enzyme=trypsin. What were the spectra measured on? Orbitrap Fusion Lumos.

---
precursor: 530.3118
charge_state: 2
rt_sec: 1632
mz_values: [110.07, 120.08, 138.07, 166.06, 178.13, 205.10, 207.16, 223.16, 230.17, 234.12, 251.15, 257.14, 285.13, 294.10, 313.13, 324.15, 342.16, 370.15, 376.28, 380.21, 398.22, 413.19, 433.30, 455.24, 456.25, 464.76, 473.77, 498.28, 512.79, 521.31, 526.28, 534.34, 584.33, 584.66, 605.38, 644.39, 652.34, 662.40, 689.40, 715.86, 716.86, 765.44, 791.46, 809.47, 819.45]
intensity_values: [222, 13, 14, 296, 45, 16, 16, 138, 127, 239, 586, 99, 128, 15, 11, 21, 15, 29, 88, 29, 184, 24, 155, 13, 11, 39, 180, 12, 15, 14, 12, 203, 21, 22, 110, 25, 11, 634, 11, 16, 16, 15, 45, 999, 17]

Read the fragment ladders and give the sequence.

Given a precursor m/z of 530.3118 and a charge of 2+, the neutral mass equals 1058.609 Da.

y series read C-terminus first; origin at water plus a proton (19.018):
y1 376.28: +357.26 = K(+229.16)
y2 433.30: +57.02 = G
y3 534.34: +101.04 = T
y4 605.38: +71.04 = A
y5 662.40: +57.02 = G
y6 809.47: +147.07 = F
Step from the final y ion to the whole peptide (MH+): 250.15 = a gap, perhaps H + L/I

With a proton (1.007) as the starting point, the b ladder from the N-terminus reads:
b2 251.15: +250.14 = a gap, perhaps H + L/I
b3 398.22: +147.07 = F
b4 455.24: +57.02 = G
b5 526.28: +71.04 = A
Difference between MH+ less water and the last b ion: 515.33 = a gap of unknown composition

Reading, N- to C-terminus: {250.14}FGATGK[+229.1629] (unresolved stretches are given as masses).

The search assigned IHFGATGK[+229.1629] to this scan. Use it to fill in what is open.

The gap of 250.14 is IH, calculated 250.143.
Total: 1058.608 Da calculated, 1058.609 Da from the precursor.

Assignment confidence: secure, 99%
Labelled peaks: [(110.07, "imm H"), (120.08, "imm F"), (205.10, "int. FG"), (223.16, "a2+"), (230.17, "intact tag"), (251.15, "b2+"), (257.14, "int. HF-CO"), (285.13, "int. HF"), (342.16, "int. HFG"), (376.28, "y1+"), (380.21, "b3-H2O+"), (398.22, "b3+"), (413.19, "int. HFGA"), (433.30, "y2+"), (455.24, "b4+"), (464.76, "y7-H2O++"), (473.77, "y7++"), (498.28, "a5+"), (521.31, "p-H2O++"), (526.28, "b5+"), (534.34, "y3+"), (605.38, "y4+"), (644.39, "y5-H2O+"), (662.40, "y5+"), (791.46, "y6-H2O+"), (809.47, "y6+")]